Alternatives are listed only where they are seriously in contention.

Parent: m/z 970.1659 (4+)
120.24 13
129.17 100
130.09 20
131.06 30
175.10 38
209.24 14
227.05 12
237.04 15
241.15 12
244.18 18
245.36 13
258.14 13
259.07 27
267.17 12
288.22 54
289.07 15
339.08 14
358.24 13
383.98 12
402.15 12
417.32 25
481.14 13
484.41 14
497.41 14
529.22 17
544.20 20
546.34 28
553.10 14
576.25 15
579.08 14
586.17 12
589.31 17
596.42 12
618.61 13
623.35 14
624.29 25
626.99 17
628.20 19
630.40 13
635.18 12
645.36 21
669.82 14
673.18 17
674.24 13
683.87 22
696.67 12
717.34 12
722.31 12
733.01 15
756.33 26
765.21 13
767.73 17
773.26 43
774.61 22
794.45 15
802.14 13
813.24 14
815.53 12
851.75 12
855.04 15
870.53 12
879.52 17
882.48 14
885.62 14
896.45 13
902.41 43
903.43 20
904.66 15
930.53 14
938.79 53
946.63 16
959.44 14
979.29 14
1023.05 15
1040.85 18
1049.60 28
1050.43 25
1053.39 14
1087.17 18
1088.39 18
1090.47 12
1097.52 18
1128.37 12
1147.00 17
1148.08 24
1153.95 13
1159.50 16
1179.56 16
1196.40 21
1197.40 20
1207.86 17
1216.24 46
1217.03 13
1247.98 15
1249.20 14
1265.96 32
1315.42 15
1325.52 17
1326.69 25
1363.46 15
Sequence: SAKDS[Phospho]DDEEEVVHVDRDHFM[Oxidation]DEFFEQVEEIR [70%]; or S[Phospho]AKDSDDEEEVVHVDRDHFM[Oxidation]DEFFEQVEEIR [30%]
Protein: Syntaxin-1B (Stx1b, P61265)
Residues: 10-40
Measured neutral mass: 3876.634 Da
Identified fragments (top candidate):
175.10	y1
288.22	y2
417.32	y3
546.34	y4
645.36	y5
773.26	y6
902.41	y7
1049.60	y8
1196.40	y9
1325.52	y10
402.15	b4
946.63	b16^2
586.17	b6-H3PO4
959.44	b9-H3PO4
131.06	a2
259.07	a3
529.22	b9^2 or y4-NH3
120.24	F immonium
903.43	y7 13C

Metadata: Source species: Rattus norvegicus. The study asks how repeated (sustained) morphine exposure alters the endogenous cannabinoid system in the rat ventral tegmental area. Ventral tegmental area tissue from rats given morphine or saline twice daily for five days was compared by label-free proteomics: eight rats, each lane cut into seven gel slices. The mass spectrometer was Orbitrap Fusion Lumos. Fragment tolerance: 0.5 m/z.